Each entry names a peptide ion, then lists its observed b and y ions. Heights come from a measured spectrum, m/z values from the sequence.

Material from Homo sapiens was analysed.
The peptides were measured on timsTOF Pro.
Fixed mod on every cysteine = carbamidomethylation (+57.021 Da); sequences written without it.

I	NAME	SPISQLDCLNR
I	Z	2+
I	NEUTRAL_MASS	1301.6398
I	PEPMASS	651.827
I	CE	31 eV
# Product m/z	Int.	ion
298.176	683	b3
385.208	774	b4
513.267	683	b5
562.277	563	y4
626.351	601	b6
677.304	999	y5
790.388	428	y6
918.446	360	y7
1005.478	924	y8
1118.562	270	y9

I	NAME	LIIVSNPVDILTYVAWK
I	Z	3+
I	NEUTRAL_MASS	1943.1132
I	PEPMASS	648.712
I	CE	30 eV
# Product m/z	Int.	ion
227.175	226	b2
333.192	117	y2
340.259	348	b3
384.208	217	y6^2
404.229	264	y3
439.328	153	b4
440.750	113	y7^2
497.292	197	y8^2
503.298	284	y4
526.360	246	b5
640.403	132	b6
652.866	148	y11^2
666.361	415	y5
709.888	110	y12^2
737.456	186	b7
753.404	126	y13^2
767.409	999	y6
802.938	247	y14^2
836.524	94	b8
859.480	145	y15^2
880.493	340	y7
951.551	206	b9
993.577	161	y8
1064.635	142	b10
1108.604	635	y9
1177.719	79	b11
1207.672	34	y10
1304.725	84	y11
1505.800	65	y13

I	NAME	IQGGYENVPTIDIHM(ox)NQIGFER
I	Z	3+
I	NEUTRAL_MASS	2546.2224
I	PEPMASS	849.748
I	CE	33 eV
# Product m/z	Int.	ion
356.193	845	b4
508.251	690	y4
519.256	447	b5
574.269	81	y9^2
630.811	292	y10^2
648.299	349	b6
688.325	999	y11^2
749.394	853	y6
762.342	772	b7
843.917	674	y14^2
861.410	942	b8
863.437	552	y7
893.451	593	y15^2
950.473	349	y16^2
1010.472	414	y8
1014.994	495	y17^2
1125.036	422	y19^2
1147.531	309	y9
1153.547	796	y20^2
1287.622	439	b12

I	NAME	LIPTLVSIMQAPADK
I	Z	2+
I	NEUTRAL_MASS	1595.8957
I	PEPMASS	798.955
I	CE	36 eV
# Product m/z	Int.	ion
425.276	999	b4
430.230	468	y4
501.267	276	y5
629.325	149	y6
637.428	234	b6
724.460	106	b7
760.366	268	y7
873.450	225	y8
960.482	327	y9
1059.550	476	y10
1167.681	374	b11
1172.634	204	y11
1273.682	285	y12
1370.735	293	y13

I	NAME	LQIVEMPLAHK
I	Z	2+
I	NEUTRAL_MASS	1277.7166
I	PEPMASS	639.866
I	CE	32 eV
# Product m/z	Int.	ion
242.150	999	b2
284.172	121	y2
355.209	329	y3
355.234	539	b3
454.302	212	b4
468.293	364	y4
565.346	474	y5
583.345	114	b5
696.386	137	y6
714.385	200	b6
825.429	374	y7
924.497	509	y8
924.522	121	b8
1037.581	682	y9
1132.618	88	b10
1165.640	170	y10

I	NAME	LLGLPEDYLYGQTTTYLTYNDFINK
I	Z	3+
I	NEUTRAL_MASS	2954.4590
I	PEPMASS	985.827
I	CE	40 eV
# Product m/z	Int.	ion
261.156	587	y2
261.158	436	y4^2
284.197	406	b3
374.240	999	y3
397.281	702	b4
494.334	484	b5
564.290	551	y9^2
636.335	520	y5
738.403	279	b7
750.378	442	y6
901.467	442	b8
913.441	993	y7
971.465	315	y16^2
1014.489	369	y8
1014.551	829	b9
1028.007	684	y17^2
1127.573	242	y9
1280.100	745	y21^2
1290.636	188	y10
1362.694	309	b12
1391.684	242	y11
1564.789	515	b14